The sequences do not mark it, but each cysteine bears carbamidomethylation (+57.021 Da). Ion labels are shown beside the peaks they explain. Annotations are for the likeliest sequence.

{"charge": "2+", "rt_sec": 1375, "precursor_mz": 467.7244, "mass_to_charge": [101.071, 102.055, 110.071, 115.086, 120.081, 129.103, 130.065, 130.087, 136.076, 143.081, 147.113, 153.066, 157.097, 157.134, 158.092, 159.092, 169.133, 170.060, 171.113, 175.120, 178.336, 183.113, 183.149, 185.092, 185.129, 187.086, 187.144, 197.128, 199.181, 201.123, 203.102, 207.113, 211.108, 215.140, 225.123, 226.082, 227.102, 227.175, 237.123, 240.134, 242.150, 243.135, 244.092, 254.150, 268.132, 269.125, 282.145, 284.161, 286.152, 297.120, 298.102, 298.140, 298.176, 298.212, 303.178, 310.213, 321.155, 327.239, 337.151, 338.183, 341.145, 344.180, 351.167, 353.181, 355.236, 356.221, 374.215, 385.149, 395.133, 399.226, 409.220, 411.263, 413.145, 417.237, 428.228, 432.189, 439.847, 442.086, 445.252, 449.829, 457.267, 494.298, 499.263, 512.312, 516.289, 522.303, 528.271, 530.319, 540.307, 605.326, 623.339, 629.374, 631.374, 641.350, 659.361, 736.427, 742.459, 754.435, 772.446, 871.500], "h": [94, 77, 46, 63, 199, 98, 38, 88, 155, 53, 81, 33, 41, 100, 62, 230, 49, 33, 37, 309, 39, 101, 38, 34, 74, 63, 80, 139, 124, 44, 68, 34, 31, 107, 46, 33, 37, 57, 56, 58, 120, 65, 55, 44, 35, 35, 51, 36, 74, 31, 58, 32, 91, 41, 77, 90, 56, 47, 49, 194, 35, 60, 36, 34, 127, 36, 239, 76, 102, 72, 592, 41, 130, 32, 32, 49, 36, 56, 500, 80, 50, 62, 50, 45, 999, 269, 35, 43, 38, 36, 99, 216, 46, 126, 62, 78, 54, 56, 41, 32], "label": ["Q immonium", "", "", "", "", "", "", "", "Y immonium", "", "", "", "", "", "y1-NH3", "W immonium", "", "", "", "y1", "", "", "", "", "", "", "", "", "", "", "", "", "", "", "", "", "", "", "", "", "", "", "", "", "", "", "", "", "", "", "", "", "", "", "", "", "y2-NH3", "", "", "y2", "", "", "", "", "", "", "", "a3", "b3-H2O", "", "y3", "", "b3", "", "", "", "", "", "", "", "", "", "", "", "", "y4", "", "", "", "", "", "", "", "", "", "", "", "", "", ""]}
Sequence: (-17.03)-QDWLAYR, near certain
Molecular formula: C44H59N11O12
Error: -0.2 ppm
Protein match: Tryptophanase (tnaA, Q9KN05)
Position in protein: 328-334
Protein's organism: Vibrio cholerae
Stretches of unproven order: Q1-W3

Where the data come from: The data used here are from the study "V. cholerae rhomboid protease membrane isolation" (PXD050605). Source species: Vibrio cholerae O1 biovar El Tor str. N16961. Sample conditions: strain: N16961; material: membrane fraction; fraction: gel band 10. Digestion protease: trypsin. Data acquired on Orbitrap Fusion Lumos.